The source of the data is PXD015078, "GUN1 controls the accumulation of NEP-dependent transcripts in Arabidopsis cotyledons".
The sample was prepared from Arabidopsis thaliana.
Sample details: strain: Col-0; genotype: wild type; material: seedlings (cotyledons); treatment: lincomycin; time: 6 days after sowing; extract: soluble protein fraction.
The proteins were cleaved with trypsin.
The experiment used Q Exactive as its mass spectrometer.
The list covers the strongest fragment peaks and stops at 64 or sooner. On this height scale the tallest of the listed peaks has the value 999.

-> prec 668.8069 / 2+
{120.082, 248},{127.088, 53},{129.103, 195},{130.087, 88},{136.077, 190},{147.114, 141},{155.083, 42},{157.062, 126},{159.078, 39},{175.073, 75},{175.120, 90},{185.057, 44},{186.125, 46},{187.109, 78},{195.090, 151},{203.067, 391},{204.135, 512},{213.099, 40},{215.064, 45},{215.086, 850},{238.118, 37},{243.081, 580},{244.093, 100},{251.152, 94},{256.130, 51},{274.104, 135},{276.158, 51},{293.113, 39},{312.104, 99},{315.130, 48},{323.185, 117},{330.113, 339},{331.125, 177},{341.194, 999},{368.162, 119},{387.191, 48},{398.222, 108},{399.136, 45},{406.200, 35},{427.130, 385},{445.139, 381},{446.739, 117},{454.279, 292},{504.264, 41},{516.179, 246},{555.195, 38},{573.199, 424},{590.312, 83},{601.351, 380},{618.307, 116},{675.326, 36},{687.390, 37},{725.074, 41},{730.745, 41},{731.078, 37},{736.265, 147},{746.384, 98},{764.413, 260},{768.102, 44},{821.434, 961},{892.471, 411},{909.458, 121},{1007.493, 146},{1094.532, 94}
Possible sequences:
* C[Pyro-carbamidomethyl]VSDAGYFIHGK (favoured, 75%)
Observed mass: 1335.599 Da
Peaks accounted for: y1 +K at 147.114; y2 +G at 204.135; y3 +H at 341.194; y4 +I at 454.279; y5 +F at 601.351; y6 +Y at 764.413; y7 +G at 821.434; y8 +A at 892.471; y8++ at 446.739; y9 +D at 1007.493; y10 +S at 1094.532; b2 +C[Pyro-carbamidomethyl]V at 243.081; b3 +S at 330.113; b4 +D at 445.139; b5 +A at 516.179; b6 +G at 573.199; b7 +Y at 736.265; y1-H2O at 129.103; y1-NH3 at 130.087; y2-H2O at 186.125; y2-NH3 at 187.109; y3-H2O at 323.185; b3-H2O at 312.104; b4-H2O at 427.130; a2 at 215.086; internal SD-CO at 175.073; internal SD-H2O at 185.057; internal HG at 195.090; internal SD at 203.067; internal DAG at 244.093; internal IH at 251.152; internal SDA at 274.104; internal SDAG at 331.125; internal GYF at 368.162; internal FIH at 398.222; imm. F at 120.082; imm. Y at 136.077